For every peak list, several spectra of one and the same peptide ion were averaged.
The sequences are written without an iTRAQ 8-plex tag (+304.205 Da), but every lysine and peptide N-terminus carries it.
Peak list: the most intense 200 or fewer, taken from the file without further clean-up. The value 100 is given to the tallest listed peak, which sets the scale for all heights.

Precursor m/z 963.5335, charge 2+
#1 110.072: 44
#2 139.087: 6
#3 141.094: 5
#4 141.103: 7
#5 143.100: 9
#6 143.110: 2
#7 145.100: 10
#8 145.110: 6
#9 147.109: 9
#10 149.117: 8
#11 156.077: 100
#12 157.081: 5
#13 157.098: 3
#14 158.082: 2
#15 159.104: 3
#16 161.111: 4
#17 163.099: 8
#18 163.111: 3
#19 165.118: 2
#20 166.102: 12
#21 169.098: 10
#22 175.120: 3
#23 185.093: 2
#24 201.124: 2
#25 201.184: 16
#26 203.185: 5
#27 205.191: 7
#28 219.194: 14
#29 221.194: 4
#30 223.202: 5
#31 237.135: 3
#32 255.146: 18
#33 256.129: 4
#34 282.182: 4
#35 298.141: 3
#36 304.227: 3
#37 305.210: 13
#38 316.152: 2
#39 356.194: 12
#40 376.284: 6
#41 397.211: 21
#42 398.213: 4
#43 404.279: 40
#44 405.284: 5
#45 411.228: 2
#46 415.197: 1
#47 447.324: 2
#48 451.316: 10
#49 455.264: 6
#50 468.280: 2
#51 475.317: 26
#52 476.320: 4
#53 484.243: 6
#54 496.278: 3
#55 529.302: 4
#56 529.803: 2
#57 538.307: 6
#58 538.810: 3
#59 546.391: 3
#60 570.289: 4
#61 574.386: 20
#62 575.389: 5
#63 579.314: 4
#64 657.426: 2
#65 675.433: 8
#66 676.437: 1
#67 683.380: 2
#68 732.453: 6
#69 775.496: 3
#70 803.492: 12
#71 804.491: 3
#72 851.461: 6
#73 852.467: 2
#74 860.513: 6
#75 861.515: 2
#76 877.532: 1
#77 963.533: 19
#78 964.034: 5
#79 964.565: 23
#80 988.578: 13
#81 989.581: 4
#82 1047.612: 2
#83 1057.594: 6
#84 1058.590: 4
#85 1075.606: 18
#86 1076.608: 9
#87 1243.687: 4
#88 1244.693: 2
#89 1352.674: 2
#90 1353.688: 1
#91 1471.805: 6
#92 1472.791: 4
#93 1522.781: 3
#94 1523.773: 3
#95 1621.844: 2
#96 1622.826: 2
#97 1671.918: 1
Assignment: VAVTGAGQSPALDVTVH (confidence 99%)
PTMs: only the fixed ones; Formula: C77[13C]7H140N23[15N]O27; Calculated mass: 1925.0525 Da; Explained intensity: 71%; Bonds covered: 15 of 16; Protein match: Glutamate--tRNA ligase (gltX, P04805); Protein positions: 430-446; Residues whose order the peaks leave open: P10-A11
Ion assignments: 156.077 (y1) | 110.072 (immonium H) | 404.279 (b1) | 475.317 (b2) | 397.211 (internal PALD) | 574.386 (b3) | 963.533 (p(2+)) | 1075.606 (b9) | 255.146 (y2) | 305.210 (whole tag) | 988.578 (b8) | 803.492 (b6) | 356.194 (y3) | 169.098 (internal PA) | 1076.608 (b9 isotope) | 675.433 (b4) | 141.103 (internal PA-CO) | 860.513 (b7) | 1471.805 (b13) | 1057.594 (b9-H2O) | 455.264 (y4) | 732.453 (b5) | 851.461 (y8) | 376.284 (a1) | 157.081 (y1 isotope) | 405.284 (b1 isotope) | 964.034 (p(2+) isotope) | 575.389 (b3 isotope) | 1243.687 (b11) | 989.581 (b8 isotope) | 282.182 (internal PAL) | 570.289 (y5) | 1472.791 (b13 isotope) | 256.129 (internal SPA) | 398.213 (internal PALD isotope) | 476.320 (b2 isotope) | 1058.590 (b9-H2O isotope) | 804.491 (b6 isotope) | 237.135 (y2-H2O) | 1522.781 (y16) | 775.496 (a6) | 496.278 (internal PALDV) | 546.391 (a3) | 1523.773 (y16 isotope) | 157.098 (internal SP-CO) | 298.141 (internal DVT-H2O) | 1352.674 (y14) | 316.152 (internal DVT) | 657.426 (b4-H2O) | 852.467 (y8 isotope) | 861.515 (b7 isotope) | 1244.693 (b11 isotope) | 1047.612 (a9) | 683.380 (y6) | 201.124 (internal VT) | 447.324 (a2) | 185.093 (internal SP) | 1353.688 (y14 isotope) | 676.437 (b4 isotope) | 1671.918 (b15)

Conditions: Source organism: Escherichia coli. The method of fragmentation was HCD.